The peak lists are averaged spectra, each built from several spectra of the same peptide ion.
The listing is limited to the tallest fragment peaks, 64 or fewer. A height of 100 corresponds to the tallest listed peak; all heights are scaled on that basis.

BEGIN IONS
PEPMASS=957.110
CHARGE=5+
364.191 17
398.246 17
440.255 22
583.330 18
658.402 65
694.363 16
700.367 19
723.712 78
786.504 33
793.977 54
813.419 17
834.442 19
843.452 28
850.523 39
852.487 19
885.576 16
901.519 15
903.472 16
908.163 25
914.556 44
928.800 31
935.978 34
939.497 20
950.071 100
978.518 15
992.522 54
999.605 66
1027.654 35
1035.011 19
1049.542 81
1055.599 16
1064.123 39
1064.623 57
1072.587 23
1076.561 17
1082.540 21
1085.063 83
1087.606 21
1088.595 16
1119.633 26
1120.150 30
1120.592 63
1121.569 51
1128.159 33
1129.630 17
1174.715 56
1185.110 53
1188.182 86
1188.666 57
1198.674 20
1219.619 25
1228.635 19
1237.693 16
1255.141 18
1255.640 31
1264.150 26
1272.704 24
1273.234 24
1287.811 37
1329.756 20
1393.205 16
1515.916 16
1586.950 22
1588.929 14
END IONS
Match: VYTPSPDKVTALHEQFGINAAESAQEVAQIADIIFAAVKPGIMIK (prob. 99%)
Modifications: none | Calculated mass: 4780.5150 Da | Order not fixed by the main ion series: V1-T3, P4-T10, A11-L12, H13-G17, D32-I33, P40-K45
Annotation:
b3: 364.191
int PDKV: 440.255
y6: 658.402
b20³⁺: 723.712
y7: 786.504
y15²⁺: 793.977
y16²⁺: 850.523
y8: 885.576
y17²⁺: 914.556
b26³⁺: 928.800
b17²⁺: 935.978
y18²⁺: 950.071
b18²⁺: 992.522
y19²⁺: 999.605
y10: 1027.654
b19²⁺: 1049.542
y20-NH3²⁺: 1055.599
y20²⁺: 1064.123
y20²⁺ M+1: 1064.623
b20-NH3²⁺: 1076.561
b20²⁺: 1085.063
b10: 1088.595
y21-NH3²⁺: 1119.633
y21-NH3²⁺ M+1: 1120.150
b21²⁺: 1120.592
y21²⁺: 1128.159
y11: 1174.715
b22²⁺: 1185.110
y23-NH3²⁺: 1198.674
b23-H2O²⁺: 1219.619
b23²⁺: 1228.635
b24-H2O²⁺: 1255.141
b24-H2O²⁺ M+1: 1255.640
b24²⁺: 1264.150
b12: 1272.704
y12: 1287.811
y14: 1515.916
y15: 1586.950

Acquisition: Species sampled: Escherichia coli. Fragmentation mode: HCD.